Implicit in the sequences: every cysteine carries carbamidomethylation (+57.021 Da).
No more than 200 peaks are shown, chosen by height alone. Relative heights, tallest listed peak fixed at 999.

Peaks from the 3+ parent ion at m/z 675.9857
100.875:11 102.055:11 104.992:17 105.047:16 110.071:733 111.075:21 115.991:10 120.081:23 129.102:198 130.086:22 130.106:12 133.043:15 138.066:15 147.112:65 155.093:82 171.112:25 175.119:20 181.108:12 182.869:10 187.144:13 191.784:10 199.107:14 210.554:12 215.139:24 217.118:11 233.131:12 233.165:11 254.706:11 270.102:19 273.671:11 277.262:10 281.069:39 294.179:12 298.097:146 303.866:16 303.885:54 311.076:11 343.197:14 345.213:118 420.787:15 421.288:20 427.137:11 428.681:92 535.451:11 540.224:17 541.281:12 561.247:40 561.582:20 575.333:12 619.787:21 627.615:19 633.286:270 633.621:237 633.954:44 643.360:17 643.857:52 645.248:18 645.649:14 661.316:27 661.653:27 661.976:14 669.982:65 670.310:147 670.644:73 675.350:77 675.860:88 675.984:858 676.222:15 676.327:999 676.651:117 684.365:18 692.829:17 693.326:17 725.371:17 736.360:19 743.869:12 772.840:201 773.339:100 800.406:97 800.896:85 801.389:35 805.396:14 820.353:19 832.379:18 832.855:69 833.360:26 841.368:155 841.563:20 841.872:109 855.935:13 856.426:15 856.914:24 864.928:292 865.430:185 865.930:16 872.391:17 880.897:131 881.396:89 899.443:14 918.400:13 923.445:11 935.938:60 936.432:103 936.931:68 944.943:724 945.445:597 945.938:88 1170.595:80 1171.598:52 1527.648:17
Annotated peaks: y1 at 147.112, y3 at 345.213, y9 at 1170.595, y11²⁺ at 743.869, y12²⁺ at 800.406, y13²⁺ at 864.928, y14²⁺ at 944.943, b2 at 298.097, b3 at 427.137, b4 at 540.224, b6²⁺ at 428.681, b12²⁺ at 841.368, y1-H2O at 129.102, y1-NH3 at 130.086, y14-H2O²⁺ at 935.938, y14-NH3²⁺ at 936.432, b12-NH3²⁺ at 832.855, b13-H2O²⁺ at 880.897, a2 at 270.102, p-H2O³⁺ at 669.982, p-NH3³⁺ at 670.310, p³⁺ at 675.984, int. PT-CO at 171.112, int. PT at 199.107, immonium E at 102.055, immonium H at 110.071, immonium F at 120.081, immonium C(cam) at 133.043, immonium H iso1 at 111.075, y1-H2O iso1 at 130.106, p-NH3³⁺ iso1 at 670.644, b12-NH3²⁺ iso1 at 833.360, b12²⁺ iso1 at 841.872, y13²⁺ iso1 at 865.430, y13²⁺ iso2 at 865.930, b13-H2O²⁺ iso1 at 881.396, y14-NH3²⁺ iso1 at 936.931, y14²⁺ iso1 at 945.445, y9 iso1 at 1171.598
Interpretation: HCELCRPFFYRDPTK
Estimated probability: 99%
Modifications: only the fixed ones; Molecular formula: C90H132N26O24S2; Calculated monoisotopic mass: 2024.9349 Da; Error: +0.2 ppm; Share of listed intensity explained: 62%; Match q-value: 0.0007; From protein: Laminin subunit beta-2 (LAMB2, P55268); Residues: 385-399; Species: Homo sapiens; Neutral mass: 2024.935 Da; Order not fixed by the main ion series: C5-R6, P7-D12, P13-T14

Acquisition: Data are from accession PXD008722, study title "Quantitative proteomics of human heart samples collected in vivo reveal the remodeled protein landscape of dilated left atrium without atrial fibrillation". The sample was sourced from Homo sapiens. The sample: material: right atrium biopsy; clinical group: mitral valve regurgitation; fraction: 5. Proteolysis: trypsin. Setup: Q Exactive, HCD.